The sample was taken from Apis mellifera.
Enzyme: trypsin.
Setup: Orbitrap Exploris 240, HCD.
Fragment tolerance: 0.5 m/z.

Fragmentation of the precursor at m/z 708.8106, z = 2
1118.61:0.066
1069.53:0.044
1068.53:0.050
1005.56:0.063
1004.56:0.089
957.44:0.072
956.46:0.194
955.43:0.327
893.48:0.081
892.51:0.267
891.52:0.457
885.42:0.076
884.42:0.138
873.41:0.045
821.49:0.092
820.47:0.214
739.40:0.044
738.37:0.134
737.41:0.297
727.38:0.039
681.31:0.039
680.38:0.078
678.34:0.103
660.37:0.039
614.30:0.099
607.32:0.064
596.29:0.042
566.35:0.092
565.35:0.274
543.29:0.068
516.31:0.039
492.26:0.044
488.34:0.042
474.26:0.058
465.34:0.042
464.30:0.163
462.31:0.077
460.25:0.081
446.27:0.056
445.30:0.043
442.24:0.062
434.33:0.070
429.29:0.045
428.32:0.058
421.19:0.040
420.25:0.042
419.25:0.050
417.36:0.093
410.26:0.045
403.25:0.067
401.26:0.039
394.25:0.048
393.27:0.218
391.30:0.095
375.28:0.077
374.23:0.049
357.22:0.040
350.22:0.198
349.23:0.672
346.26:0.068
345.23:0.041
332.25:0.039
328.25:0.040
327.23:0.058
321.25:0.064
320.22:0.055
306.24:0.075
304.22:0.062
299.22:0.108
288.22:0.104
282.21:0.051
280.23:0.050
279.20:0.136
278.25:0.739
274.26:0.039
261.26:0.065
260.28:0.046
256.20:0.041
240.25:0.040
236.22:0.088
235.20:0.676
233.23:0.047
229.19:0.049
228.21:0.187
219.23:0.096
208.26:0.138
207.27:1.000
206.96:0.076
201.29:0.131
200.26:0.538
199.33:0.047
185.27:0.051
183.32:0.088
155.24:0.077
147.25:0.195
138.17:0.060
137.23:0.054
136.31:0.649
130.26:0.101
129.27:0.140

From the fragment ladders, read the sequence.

The precursor at m/z 708.8106 with charge 2+ has a neutral mass of 1415.607 Da.

y series read C-terminus first; origin at water plus a proton (19.018):
y1 147.25: +128.23 = K/Q
y2 278.25: +131.00 = M
y3 393.27: +115.02 = D
y4 464.30: +71.03 = A
y5 565.35: +101.05 = T
y? 884.42: +319.07 = a gap that may be R + Y (this step gives no order)
y? 955.43: +71.01 = A
y? 1068.53: +113.10 = L/I
Step from the final y ion to the whole peptide (MH+): 348.08 = a stretch of undetermined residues

b fragments, read from the N-terminus, starting with one proton (1.007):
b? 235.20: +234.19 = a stretch of undetermined residues
b? 349.23: +114.03 = N
b? 462.31: +113.08 = L/I

Reading, N- to C-terminus: [gap 234.19]NLA[gap 319.07]TADM(K/Q) (unresolved stretches are given as masses). Any L could be I.

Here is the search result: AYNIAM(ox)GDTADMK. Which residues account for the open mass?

AY weighs 234.100, for the gap of 234.19.
M(ox)GD weighs 319.084, for the gap of 319.07.
Calculated mass 1415.606 Da; observed 1415.607 Da.

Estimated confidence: very strong
Assigned peaks: 207.27 is a2, 278.25 is y2, 235.20 is b2, 349.23 is b3, 136.31 is imm(Y), 955.43 is y9, 737.41 is y7 or b7, 565.35 is y5, 393.27 is y3, 350.22 is b3 iso1, 147.25 is y1, 956.46 is y9 iso1, 464.30 is y4, 129.27 is y1-H2O, 884.42 is y8, 566.35 is y5 iso1, 462.31 is b4, 375.28 is y3-H2O, 885.42 is y8 iso1, 434.33 is a4, 261.26 is y2-NH3, 321.25 is a3, 446.27 is y4-H2O, 1068.53 is y10, 394.25 is y3 iso1, 260.28 is y2-H2O, 445.30 is b4-NH3, 465.34 is y4 iso1, 516.31 is b5-NH3, 332.25 is b3-NH3